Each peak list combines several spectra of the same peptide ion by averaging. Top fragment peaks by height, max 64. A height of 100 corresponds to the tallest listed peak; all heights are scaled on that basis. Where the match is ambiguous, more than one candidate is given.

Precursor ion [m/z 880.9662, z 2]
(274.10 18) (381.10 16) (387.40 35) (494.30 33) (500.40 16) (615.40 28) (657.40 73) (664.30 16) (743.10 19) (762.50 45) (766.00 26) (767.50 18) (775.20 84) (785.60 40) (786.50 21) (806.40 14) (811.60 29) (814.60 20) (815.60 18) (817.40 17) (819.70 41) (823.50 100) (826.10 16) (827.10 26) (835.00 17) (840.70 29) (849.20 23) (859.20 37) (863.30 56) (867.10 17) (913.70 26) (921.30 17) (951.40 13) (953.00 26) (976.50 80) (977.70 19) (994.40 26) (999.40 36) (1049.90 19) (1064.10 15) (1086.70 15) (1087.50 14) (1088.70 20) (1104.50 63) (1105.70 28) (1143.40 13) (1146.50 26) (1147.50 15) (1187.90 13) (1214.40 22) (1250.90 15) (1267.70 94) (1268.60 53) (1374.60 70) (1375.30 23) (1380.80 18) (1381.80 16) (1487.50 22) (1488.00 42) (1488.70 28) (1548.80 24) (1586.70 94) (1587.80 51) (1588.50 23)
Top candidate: DPPALYQTLM[Oxidation]DIIVR
Assignment confidence: 99%
PTMs: oxidation on M10; Formula: C79H129N19O24S; Protein: Serine/threonine-protein kinase rio2 (rio2, Q9P7W5); Taxon: Schizosaccharomyces pombe; Order not shown by the fragments: P3-A4, T8-L9
Fragment assignments:
* 274.10 = y2
* 387.40 = y3
* 500.40 = y4
* 615.40 = y5
* 762.50 = y6
* 976.50 = y8
* 1104.50 = y9
* 1267.70 = y10
* 1380.80 = y11
* 1548.80 = y13
* 775.20 = y13++
* 823.50 = y14++
* 381.10 = b4
* 494.30 = b5
* 657.40 = b6
* 785.60 = b7
* 999.40 = b9
* 1146.50 = b10
* 1374.60 = b12
* 1488.00 = b13
* 1586.70 = b14
* 1086.70 = y9-H2O
* 767.50 = b7-H2O
* 786.50 = b7 isotope
* 1105.70 = y9 isotope
* 1147.50 = b10 isotope
* 1268.60 = y10 isotope
* 1381.80 = y11 isotope
* 1587.80 = b14 isotope

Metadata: Organism of origin: Schizosaccharomyces pombe. The spectra were recorded with CID fragmentation. Fragment tolerance: 0.5 m/z.